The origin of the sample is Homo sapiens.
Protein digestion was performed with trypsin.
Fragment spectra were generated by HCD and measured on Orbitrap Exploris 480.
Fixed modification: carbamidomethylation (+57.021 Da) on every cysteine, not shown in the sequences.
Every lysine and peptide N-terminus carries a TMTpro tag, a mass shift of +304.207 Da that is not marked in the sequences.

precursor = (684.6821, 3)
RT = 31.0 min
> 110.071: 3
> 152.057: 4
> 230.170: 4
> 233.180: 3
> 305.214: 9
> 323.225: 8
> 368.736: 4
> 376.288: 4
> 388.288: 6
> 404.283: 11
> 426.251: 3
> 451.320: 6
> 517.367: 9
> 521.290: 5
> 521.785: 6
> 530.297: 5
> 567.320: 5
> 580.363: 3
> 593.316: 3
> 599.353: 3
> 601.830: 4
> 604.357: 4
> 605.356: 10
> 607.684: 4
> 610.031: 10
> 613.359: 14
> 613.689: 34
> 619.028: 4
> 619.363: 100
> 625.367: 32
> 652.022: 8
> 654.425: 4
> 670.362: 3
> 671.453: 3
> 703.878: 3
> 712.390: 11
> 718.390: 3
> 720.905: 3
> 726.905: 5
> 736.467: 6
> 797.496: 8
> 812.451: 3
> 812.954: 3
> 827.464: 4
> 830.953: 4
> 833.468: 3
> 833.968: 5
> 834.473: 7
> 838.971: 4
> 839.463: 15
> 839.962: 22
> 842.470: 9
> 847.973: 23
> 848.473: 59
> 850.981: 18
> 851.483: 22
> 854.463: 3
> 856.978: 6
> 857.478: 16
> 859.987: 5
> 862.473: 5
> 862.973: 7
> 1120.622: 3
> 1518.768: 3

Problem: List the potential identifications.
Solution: VLHS(+79.97)GS(+79.97)RDREK
Estimated confidence: confident
Runners-up: -

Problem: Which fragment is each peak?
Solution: immonium H = 110.07; intact tag = 305.21; y3++ = 368.74; a1 = 376.29; b1 = 404.28; y4++ = 426.25; y1 = 451.32; b2 = 517.37; y7-H3PO4++ = 567.32; y2 = 580.36; precursor-H3PO4+++ = 652.02; b3 = 654.43; y3 = 736.47; y4-NH3 = 834.47

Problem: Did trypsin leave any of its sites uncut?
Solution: Cleavage did not occur after R7 and R9; the total is 2.

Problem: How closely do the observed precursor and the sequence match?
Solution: The calculated m/z is 684.6810, so the error is +1.6 ppm.

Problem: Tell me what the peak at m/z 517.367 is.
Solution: mz=517.367; ion=b2; description=the first 2 residues (VL), charge 1+

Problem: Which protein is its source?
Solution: Zinc finger CCCH domain-containing protein 13 (ZC3H13, Q5T200), residues 1227 to 1237.